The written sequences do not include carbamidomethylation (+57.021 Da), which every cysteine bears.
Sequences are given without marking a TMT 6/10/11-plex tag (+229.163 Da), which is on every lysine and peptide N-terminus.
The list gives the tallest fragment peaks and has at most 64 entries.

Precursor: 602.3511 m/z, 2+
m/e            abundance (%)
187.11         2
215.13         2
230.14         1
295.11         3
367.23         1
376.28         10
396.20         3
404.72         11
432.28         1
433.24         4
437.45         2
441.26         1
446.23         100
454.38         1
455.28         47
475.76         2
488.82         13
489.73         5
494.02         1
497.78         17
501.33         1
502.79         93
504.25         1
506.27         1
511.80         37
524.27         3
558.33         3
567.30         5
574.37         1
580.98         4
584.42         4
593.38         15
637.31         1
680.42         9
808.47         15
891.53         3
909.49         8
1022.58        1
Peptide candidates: {"HSLLQTLY": 0.99}
Monoisotopic mass: 1202.6862 Da; Precursor error: +1.2 ppm; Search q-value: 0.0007; Taxon: Homo sapiens; Neutral mass: 1202.688 Da; Specificity: one end was not made by the enzyme; Order taken from the database: S2-L3
Peaks accounted for:
y2	295.11
y3	396.20
y4	524.27
b1	367.23
b3	567.30
b4	680.42
b5	808.47
b5 2+	404.72
b6	909.49
b6 2+	455.28
b7	1022.58
b7 2+	511.80
y4-H2O	506.27
b6-H2O	891.53
b6-H2O 2+	446.23
b7-H2O 2+	502.79
p-H2O 2+	593.38

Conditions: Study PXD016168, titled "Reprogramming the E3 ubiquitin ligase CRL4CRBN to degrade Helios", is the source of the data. Taxon: Homo sapiens. Sample details: run type: fraction series; strain: Jurkat; material: cells; health: T-cell acute lymphoblastic leukemia cell line; time: 4 hours; tmt channels: vehicle (DMSO) x3, ALV1 1 µM, ALV2 1 µM; fraction: 6. The digesting enzyme was trypsin. Run on Orbitrap Fusion Lumos, fragmented with CID. Fragments were measured at unit resolution, so match them within 0.5 m/z.